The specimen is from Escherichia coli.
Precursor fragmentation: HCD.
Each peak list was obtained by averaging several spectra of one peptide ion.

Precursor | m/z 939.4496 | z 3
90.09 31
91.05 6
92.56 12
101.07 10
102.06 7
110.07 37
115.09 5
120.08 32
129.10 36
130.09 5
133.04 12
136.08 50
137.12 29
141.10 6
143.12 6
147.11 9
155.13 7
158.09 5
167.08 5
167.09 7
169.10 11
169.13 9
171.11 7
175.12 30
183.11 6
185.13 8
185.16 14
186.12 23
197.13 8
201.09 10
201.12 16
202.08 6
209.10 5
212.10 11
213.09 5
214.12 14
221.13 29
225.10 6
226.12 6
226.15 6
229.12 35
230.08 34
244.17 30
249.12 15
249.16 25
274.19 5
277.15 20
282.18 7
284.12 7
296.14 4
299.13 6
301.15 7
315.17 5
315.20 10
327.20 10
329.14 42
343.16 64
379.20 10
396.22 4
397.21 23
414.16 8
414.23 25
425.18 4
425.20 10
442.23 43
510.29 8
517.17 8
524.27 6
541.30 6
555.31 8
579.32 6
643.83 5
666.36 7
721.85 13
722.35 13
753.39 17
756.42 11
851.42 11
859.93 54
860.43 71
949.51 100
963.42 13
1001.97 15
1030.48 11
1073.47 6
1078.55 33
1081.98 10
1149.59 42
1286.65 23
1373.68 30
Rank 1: IDNVLVC[+57.0215]PNSN[+0.9840]CISHAEPVSSSFAVR (0.55); alternatively IDNVLVC[+57.0215]PN[+0.9840]SNCISHAEPVSSSFAVR (0.40)
The site of the modification is ambiguous.
Protein match: Aspartate carbamoyltransferase regulatory chain (pyrI, P0A7F3)
Ion assignments, taking the likeliest candidate:
102.06,E immonium
110.07,H immonium
120.08,F immonium
133.04,C(cam) immonium
158.09,y1-NH3+
175.12,y1+
201.12,a2+
229.12,b2+
274.19,y2+
296.14,int. SHA
299.13,int. PNS
315.17,a3+
327.20,int. NVL
329.14,int. DNV
343.16,b3+
397.21,int. AEPV
414.16,int. PNSN[+0.9840]
414.23,a4+
425.18,int. SHAE
425.20,b4-NH3+
442.23,b4+
517.17,int. PNSN[+0.9840]C
555.31,b5+
579.32,y5+
643.83,y12++
666.36,y6+
753.39,y7+
949.51,y9+
1001.97,y19++
1073.47,y20-NH3++
1078.55,y10+
1081.98,y20++
1149.59,y11+
1286.65,y12+
1373.68,y13+